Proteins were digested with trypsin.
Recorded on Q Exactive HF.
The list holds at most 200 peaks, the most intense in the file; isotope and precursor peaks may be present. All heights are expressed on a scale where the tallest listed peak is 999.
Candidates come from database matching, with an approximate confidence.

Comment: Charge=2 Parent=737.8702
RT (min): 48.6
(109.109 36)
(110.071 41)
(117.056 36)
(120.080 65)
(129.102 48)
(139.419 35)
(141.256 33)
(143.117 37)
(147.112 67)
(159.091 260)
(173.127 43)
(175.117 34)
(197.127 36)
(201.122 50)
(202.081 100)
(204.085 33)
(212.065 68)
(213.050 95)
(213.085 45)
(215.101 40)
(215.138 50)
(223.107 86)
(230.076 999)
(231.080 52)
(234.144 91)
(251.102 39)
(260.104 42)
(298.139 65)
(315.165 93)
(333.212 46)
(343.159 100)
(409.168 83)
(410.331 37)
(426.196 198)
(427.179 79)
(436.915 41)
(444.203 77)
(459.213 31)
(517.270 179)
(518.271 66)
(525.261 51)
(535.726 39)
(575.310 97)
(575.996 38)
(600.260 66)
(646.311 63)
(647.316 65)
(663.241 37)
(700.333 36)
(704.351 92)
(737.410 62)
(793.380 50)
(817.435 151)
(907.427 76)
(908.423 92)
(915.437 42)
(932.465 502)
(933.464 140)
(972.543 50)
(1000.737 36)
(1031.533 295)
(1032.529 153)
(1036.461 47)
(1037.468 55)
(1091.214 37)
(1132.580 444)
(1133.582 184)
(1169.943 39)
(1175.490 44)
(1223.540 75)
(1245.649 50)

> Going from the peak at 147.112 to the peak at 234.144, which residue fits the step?
A gap of 87.032 fits serine (S), residue mass 87.032.

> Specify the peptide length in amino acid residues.
Peptide length = 13 residues.

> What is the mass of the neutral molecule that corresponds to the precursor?
The neutral mass is 1473.726 Da, from (m/z − 1.00728) × 2.

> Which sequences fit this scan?
DNITVDLENQVSK
Reliability: 0.99

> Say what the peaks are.
- 129.102: y1-H2O
- 147.112: y1
- 173.127: int TV-CO
- 197.127: int IT-H2O
- 201.122: int TV
- 202.081: a2
- 212.065: b2-H2O
- 213.050: b2-NH3
- 215.101: int VD
- 215.138: int IT
- 230.076: b2
- 231.080: b2 M+1
- 234.144: y2
- 315.165: a3
- 333.212: y3
- 343.159: b3
- 426.196: b4-H2O
- 427.179: b4-NH3
- 444.203: b4
- 525.261: b5-H2O
- 575.310: y5
- 704.351: y6
- 817.435: y7
- 915.437: y8-NH3
- 932.465: y8
- 933.464: y8 M+1
- 1031.533: y9
- 1032.529: y9 M+1
- 1132.580: y10
- 1133.582: y10 M+1

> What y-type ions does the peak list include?
y1, y2, y3, y5, y6, y7, y8, y9 and y10.

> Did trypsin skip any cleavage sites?
The peptide contains none.